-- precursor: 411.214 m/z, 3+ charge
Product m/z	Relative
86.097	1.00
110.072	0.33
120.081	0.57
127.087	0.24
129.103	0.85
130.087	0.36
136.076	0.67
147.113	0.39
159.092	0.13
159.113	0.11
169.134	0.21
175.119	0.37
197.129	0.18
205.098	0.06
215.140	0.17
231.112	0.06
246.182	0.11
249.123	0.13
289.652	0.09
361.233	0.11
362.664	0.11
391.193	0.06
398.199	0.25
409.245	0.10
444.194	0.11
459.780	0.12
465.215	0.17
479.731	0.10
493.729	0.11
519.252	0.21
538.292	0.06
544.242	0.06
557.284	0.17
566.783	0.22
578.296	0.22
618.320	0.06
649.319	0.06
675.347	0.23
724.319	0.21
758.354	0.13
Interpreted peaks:
147.113  y1 +K
246.182  y2 +V
409.245  y3 +Y
675.347  y5 +EH
566.783  y8++ +WRD
557.284  b4
493.729  b7++ +EHY
129.103  y1-H2O
130.087  y1-NH3
110.072  imm. H
136.076  imm. Y
159.092  imm. W
Proposed sequence: VWRDEHYVK
Probability: 98%
Mods: none; Calculated mass: 1230.6146 Da; Cleavages seen: 5 of 8; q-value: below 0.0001; Taxon: Mus musculus; Observed mass: 1230.620 Da; Residues whose order the peaks leave open: W2-D4, E5-H6

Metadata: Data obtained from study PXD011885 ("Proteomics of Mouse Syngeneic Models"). Material from Mus musculus was analysed. Lysis in 100 mM sodium carbonate; 20,000 g pellet as membrane fraction solubilised in RIPA; FASP digestion with trypsin/LysC; nano-LC C18 EASY-Spray column on Q Exactive, label-free (LFQ). Recorded for this sample: strain: RENCA; tumor type: renal cancer; extract: membrane-enriched fraction. Digestion of the proteins employed trypsin. Acquired on Q Exactive with HCD.